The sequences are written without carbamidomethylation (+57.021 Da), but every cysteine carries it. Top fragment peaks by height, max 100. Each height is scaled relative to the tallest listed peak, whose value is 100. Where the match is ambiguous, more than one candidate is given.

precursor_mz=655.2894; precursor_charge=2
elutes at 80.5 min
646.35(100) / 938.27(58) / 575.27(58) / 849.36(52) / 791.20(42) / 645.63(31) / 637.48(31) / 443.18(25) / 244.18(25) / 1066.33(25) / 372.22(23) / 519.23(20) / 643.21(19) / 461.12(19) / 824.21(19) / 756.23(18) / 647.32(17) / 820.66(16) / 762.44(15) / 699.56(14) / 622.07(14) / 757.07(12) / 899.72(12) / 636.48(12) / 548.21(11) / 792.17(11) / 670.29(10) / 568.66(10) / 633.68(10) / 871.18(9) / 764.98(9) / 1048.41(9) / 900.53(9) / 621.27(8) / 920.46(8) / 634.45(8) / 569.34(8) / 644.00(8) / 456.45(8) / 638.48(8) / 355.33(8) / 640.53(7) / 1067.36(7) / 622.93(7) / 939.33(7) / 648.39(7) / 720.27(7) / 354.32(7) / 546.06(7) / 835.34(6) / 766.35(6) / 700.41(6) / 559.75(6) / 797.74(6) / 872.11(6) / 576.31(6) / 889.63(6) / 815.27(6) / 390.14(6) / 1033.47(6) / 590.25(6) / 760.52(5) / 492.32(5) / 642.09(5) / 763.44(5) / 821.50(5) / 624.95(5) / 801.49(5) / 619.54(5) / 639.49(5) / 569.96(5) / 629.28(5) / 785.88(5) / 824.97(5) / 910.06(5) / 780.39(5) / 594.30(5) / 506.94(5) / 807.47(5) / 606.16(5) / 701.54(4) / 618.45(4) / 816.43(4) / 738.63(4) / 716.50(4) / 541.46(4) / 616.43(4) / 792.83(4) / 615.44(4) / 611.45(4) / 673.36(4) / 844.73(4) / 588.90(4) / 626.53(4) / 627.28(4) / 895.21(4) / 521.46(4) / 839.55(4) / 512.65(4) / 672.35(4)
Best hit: (+42.01)-MDTASDGAFQPK (99%)
Mods: acetylation on the N-terminus
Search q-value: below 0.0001
Order taken from the database: D2-T3, P11-K12
Ions assigned: 244.18 y2, 372.22 y3, 519.23 y4, 590.25 y5, 647.32 y6, 762.44 y7, 849.36 y8, 920.46 y9, 568.66 y11++, 390.14 b3, 461.12 b4, 548.21 b5, 720.27 b7, 791.20 b8, 938.27 b9, 1066.33 b10, 443.18 b4-H2O, 1048.41 b10-H2O, 646.35 prec-H2O++, 648.39 y6 M+1, 763.44 y7 M+1, 792.17 b8 M+1, 939.33 b9 M+1, 1067.36 b10 M+1

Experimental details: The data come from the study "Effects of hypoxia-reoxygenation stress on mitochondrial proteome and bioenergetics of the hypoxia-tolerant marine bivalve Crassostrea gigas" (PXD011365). The sample was obtained from Magallana gigas. Sample details: material: gill mitochondria; extract: phosphoprotein-enriched mitochondrial proteins. For digestion, trypsin was used. Note that fragmentation was by CID. Expect fragment mass errors of up to 0.5 m/z.